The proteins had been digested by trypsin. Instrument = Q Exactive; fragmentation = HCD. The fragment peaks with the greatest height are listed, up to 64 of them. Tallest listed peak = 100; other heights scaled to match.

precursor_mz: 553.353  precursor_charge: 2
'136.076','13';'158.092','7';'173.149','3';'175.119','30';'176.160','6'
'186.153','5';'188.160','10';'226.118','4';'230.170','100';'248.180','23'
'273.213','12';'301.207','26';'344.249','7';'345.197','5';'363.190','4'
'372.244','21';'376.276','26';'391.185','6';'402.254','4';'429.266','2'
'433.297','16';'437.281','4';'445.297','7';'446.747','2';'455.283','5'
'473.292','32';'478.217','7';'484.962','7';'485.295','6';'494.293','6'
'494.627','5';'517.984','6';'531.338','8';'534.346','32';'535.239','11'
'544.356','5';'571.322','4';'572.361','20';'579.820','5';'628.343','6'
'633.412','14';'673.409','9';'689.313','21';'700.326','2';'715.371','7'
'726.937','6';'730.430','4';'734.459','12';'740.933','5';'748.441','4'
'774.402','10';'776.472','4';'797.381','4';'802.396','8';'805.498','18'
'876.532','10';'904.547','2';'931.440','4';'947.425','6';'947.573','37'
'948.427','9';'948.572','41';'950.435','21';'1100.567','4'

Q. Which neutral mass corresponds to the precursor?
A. The neutral mass is 1104.691 Da, from (m/z − 1.00728) × 2.

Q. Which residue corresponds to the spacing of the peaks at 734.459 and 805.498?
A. Peak-to-peak difference 71.039; matches alanine (A), residue mass 71.037.

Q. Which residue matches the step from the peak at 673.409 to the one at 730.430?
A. Measured gap 57.021 versus residue mass 57.021: a match to glycine (G).

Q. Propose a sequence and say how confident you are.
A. (tmt)-AATVTGK(tmt)
Est. probability: 99%

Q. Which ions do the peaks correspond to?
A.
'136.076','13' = none;'158.092','7' = none;'173.149','3' = none;'175.119','30' = none;'176.160','6' = none
'186.153','5' = none;'188.160','10' = none;'226.118','4' = none;'230.170','100' = tag ion;'248.180','23' = none
'273.213','12' = a_1;'301.207','26' = b_1;'344.249','7' = a_2;'345.197','5' = none;'363.190','4' = none
'372.244','21' = b_2;'376.276','26' = y_1;'391.185','6' = none;'402.254','4' = none;'429.266','2' = none
'433.297','16' = y_2;'437.281','4' = none;'445.297','7' = a_3;'446.747','2' = none;'455.283','5' = b_3-18
'473.292','32' = b_3;'478.217','7' = none;'484.962','7' = none;'485.295','6' = none;'494.293','6' = none
'494.627','5' = none;'517.984','6' = none;'531.338','8' = none;'534.346','32' = y_3;'535.239','11' = none
'544.356','5' = none;'571.322','4' = none;'572.361','20' = b_4;'579.820','5' = none;'628.343','6' = none
'633.412','14' = y_4;'673.409','9' = b_5;'689.313','21' = none;'700.326','2' = none;'715.371','7' = none
'726.937','6' = none;'730.430','4' = b_6;'734.459','12' = y_5;'740.933','5' = none;'748.441','4' = none
'774.402','10' = none;'776.472','4' = none;'797.381','4' = none;'802.396','8' = none;'805.498','18' = y_6
'876.532','10' = none;'904.547','2' = none;'931.440','4' = none;'947.425','6' = none;'947.573','37' = none
'948.427','9' = none;'948.572','41' = none;'950.435','21' = none;'1100.567','4' = none

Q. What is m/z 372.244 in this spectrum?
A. m/z: 372.244 | Ion: b_2 | Description: the first 2 residues (AA), charge 1+